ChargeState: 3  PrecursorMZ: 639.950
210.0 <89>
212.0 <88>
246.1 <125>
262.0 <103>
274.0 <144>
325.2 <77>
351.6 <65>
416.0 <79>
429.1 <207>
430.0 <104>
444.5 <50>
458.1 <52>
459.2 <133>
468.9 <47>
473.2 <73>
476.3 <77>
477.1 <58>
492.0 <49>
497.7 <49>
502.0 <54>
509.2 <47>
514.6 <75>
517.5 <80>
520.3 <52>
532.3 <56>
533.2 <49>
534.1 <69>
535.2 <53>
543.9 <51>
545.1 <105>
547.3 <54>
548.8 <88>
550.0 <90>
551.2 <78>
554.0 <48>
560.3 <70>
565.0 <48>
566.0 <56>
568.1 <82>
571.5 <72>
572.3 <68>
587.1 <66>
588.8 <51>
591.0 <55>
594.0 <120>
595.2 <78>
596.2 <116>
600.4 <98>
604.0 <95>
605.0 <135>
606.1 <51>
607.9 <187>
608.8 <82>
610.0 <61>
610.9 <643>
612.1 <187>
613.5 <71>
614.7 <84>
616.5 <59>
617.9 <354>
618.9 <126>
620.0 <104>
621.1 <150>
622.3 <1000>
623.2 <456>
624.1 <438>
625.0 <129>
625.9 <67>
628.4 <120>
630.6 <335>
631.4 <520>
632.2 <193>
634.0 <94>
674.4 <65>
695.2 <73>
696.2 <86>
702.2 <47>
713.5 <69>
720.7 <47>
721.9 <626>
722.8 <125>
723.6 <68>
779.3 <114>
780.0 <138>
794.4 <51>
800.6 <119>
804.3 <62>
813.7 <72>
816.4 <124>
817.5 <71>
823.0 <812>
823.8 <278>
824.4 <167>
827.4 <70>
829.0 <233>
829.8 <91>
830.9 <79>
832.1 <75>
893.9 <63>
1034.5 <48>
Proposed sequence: SWSDPTPMKADTSHDSR
Conf.: confident, 99%
PTMs: none; Molecular formula: C79H120N24O30S; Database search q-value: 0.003; Protein: NMDA receptor synaptonuclear signaling and neuronal migration factor (NSMF, Q6X4W1); Precursor neutral mass: 1916.828 Da
Explained peaks: 246.1 [a2] | 262.0 [y2] | 274.0 [b2] | 476.3 [b4] | 610.9 [y16^3+] | 634.0 [p-18^3+] | 674.4 [b6] | 702.2 [y6] | 721.9 [y13^2+] | 779.3 [y14^2+] | 823.0 [y15^2+] | 829.0 [b15^2+]

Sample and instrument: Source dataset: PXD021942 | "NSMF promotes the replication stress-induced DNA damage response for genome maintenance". organism=Homo sapiens. enzyme=trypsin. Tandem mass spectra were obtained on Orbitrap Fusion Lumos by means of CID fragmentation. MS2 resolution: low (0.5 m/z tolerance).